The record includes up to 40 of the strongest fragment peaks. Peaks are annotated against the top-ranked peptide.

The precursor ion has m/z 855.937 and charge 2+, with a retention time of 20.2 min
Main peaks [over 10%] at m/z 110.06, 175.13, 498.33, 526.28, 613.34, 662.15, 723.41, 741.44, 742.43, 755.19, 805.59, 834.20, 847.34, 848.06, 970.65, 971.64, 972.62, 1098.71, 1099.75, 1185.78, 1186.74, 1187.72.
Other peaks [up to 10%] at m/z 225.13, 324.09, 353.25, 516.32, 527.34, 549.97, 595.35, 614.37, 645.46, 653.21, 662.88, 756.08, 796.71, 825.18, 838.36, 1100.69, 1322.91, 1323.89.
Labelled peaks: 516.32 y4, 645.46 y5, 970.65 y8, 1098.71 y9, 549.97 y9++, 1185.78 y10, 1322.91 y11, 662.15 y11++, 755.19 y13++, 805.59 y14++, 526.28 b5, 613.34 b6, 741.44 b7, 838.36 b8, 653.21 y11-H2O++, 796.71 y14-H2O++, 595.35 b6-H2O, 723.41 b7-H2O, 175.13 y1 or a2, 498.33 a5 or y4-H2O, 847.34 precursor-H2O++, 110.06 imm(H), 527.34 b5 M+1, 614.37 b6 M+1, 742.43 b7 M+1, 971.64 y8 M+1, 1099.75 y9 M+1, 1186.74 y10 M+1
Proposed peptide: TTGEHSKPVEELVER - 0.99
Molecular formula: C72H119N21O27; Calculated mass: 1709.8584 Da; Protein match: Transmembrane protein (TGME49_311230, A0A125YPQ0); Location: 4250-4264; Protein's organism: Toxoplasma gondii; Stretches of unproven order: G3-E4, V9-E10, L12-R15

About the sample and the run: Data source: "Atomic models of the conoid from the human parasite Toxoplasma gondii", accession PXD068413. The sample originates from Toxoplasma gondii. Digested with trypsin. MS instrument: Orbitrap Eclipse. Low-resolution MS/MS; allow 0.5 m/z on fragment masses.